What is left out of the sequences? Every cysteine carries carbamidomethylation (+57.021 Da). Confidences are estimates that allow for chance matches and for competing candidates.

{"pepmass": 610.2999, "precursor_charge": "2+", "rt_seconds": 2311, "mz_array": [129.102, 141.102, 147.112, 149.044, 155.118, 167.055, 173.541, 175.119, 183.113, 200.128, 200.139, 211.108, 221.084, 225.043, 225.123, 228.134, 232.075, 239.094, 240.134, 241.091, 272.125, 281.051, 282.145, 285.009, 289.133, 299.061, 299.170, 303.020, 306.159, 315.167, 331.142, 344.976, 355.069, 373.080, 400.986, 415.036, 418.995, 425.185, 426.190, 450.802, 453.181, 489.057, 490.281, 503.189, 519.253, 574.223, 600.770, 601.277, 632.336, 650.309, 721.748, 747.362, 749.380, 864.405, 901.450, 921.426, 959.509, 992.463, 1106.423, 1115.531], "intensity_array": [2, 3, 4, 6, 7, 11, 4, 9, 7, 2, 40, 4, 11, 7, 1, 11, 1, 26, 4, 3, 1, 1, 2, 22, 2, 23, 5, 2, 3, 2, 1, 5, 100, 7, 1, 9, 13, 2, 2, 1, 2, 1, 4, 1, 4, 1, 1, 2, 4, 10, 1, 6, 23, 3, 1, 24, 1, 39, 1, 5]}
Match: NLAGDVCAIMR
How sure: firm, 99%
Runners-up: none close
Theoretical neutral mass: 1218.5849 Da
Share of listed intensity explained: 36%
Bonds covered: 8 of 10
Residues the ladder does not order: N1-L2, A8-I9
Peaks accounted for:
| m/z | ion |
|---|---|
| 175.119 | y1 +R |
| 306.159 | y2 +M |
| 490.281 | y4 +AI |
| 650.309 | y5 +C |
| 749.380 | y6 +V |
| 864.405 | y7 +D |
| 921.426 | y8 +G |
| 992.463 | y9 +A |
| 228.134 | b2 +NL |
| 299.170 | b3 +A |
| 289.133 | y2-NH3 |
| 211.108 | b2-NH3 |
| 282.145 | b3-NH3 |
| 200.139 | a2 |
| 272.125 | GDV internal |
| 331.142 | VCA internal |

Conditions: Proteolytic enzyme: trypsin. These spectra were measured on Orbitrap Fusion.